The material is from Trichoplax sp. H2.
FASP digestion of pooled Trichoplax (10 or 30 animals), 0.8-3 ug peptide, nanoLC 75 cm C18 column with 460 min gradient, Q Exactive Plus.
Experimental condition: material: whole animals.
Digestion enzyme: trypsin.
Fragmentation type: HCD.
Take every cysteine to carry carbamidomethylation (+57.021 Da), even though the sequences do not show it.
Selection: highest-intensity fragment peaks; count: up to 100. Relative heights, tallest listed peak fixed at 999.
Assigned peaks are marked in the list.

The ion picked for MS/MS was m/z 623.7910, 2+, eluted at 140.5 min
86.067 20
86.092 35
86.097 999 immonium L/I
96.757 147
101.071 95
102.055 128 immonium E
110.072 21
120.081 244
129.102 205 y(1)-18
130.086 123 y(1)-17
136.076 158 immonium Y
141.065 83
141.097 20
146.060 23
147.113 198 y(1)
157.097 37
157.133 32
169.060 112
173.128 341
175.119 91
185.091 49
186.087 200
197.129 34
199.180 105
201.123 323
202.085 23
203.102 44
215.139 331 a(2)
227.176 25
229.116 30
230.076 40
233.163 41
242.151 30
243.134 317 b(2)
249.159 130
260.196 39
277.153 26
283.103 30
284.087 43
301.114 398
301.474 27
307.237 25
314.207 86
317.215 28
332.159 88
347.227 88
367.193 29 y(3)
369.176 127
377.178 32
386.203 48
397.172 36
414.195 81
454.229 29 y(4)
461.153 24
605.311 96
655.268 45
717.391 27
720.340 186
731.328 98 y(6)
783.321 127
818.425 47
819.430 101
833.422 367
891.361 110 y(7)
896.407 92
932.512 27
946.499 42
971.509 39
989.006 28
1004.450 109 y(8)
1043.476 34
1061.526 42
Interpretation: LELCNYSGYK (near certain, 99%)
PTMs: only the fixed ones; Elemental formula: C55H83N13O18S; Calculated monoisotopic mass: 1245.5700 Da; Precursor error: -2.0 ppm; Share of listed intensity explained: 37%; Bond coverage: 6 of 9; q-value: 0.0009; Protein match: Large ribosomal subunit protein eL24 (TRIADDRAFT_63955, B3RY96)
Probably co-isolated: ANDLIDEESIK, charge 2, m/z 623.81; its peaks: b(2) 186.09, y(2) 260.20, b(3) 301.11, y(3) 347.23, b(4) 414.20, y(5) 605.31, y(6) 720.34, y(7) 833.42